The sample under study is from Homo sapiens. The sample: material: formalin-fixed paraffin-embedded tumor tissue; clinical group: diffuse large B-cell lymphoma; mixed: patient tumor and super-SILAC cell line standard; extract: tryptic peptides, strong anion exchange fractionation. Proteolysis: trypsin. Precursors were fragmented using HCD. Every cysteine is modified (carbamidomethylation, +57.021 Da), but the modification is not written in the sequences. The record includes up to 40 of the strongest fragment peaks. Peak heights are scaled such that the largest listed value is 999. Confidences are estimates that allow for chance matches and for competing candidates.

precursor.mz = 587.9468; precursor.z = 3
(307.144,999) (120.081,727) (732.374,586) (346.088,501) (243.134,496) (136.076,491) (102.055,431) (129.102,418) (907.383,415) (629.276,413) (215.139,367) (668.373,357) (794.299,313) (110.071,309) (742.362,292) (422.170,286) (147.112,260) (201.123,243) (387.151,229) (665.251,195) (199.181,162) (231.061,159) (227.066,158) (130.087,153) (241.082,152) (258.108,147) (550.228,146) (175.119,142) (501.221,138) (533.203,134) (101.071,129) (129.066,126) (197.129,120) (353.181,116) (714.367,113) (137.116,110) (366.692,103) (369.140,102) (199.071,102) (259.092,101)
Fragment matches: y1 +K = 147.112, y2 +C = 307.144, y3 +N(+0.98) = 422.170, y4 +Q = 550.228, y5 +D = 665.251, y6 +E = 794.299, y7 +L = 907.383, b2 +LE = 243.134, b4 +EE = 501.221, b5 +Q = 629.276, b6 +I = 742.362, y1-H2O = 129.102, y1-NH3 = 130.087, y4-NH3 = 533.203, a2 = 215.139, a6 = 714.367, internal EE-H2O = 241.082, internal EQ = 258.108, internal EE = 259.092, internal EEQ-H2O = 369.140, internal EEQ = 387.151, imm. Q = 101.071, imm. E = 102.055
Putative peptide: LEEEQIILEDQN(+0.98)CK
Match probability: 0.99
Could also be: none
PTMs: deamidation on N12; Formula: C73H120N18O30S; Cleavages seen: 11 of 13; Species: Homo sapiens; Neutral mass: 1760.819 Da